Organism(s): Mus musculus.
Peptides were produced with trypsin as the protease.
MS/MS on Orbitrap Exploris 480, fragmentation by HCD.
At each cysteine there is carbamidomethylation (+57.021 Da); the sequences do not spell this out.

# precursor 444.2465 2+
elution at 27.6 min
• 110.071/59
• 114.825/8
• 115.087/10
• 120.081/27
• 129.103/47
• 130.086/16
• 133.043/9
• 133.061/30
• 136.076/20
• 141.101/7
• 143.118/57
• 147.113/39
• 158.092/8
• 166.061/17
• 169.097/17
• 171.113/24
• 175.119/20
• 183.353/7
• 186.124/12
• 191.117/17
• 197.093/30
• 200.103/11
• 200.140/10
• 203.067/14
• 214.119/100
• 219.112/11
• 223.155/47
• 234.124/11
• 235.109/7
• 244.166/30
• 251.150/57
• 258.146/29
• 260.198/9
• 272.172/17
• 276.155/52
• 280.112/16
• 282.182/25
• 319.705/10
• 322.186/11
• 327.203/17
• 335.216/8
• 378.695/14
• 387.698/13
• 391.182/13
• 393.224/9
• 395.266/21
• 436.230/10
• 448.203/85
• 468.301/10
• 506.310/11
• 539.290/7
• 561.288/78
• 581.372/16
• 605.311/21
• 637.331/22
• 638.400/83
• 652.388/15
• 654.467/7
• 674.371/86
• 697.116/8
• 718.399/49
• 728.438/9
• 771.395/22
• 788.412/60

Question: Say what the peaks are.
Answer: 147.113 is y1 +K, 276.155 is y2 +E, 391.182 is y3 +D, 448.203 is y4 +G, 561.288 is y5 +L, 674.371 is y6 +L, 788.412 is y7 +N, 214.119 is b2 +VN, 327.203 is b3 +L, 129.103 is y1-H2O, 130.086 is y1-NH3, 258.146 is y2-H2O, 771.395 is y7-NH3, 197.093 is b2-NH3, 186.124 is a2

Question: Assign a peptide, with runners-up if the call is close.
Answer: VNLLGDEK
Probability correct: 0.99

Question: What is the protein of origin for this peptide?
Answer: Receptor expression-enhancing protein (Reep5, G3X8R0), residues 179 to 186.

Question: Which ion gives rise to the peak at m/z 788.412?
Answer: What appears at m/z 788.412 is y7, namely the last 7 residues (NLLGDEK), charge 1+.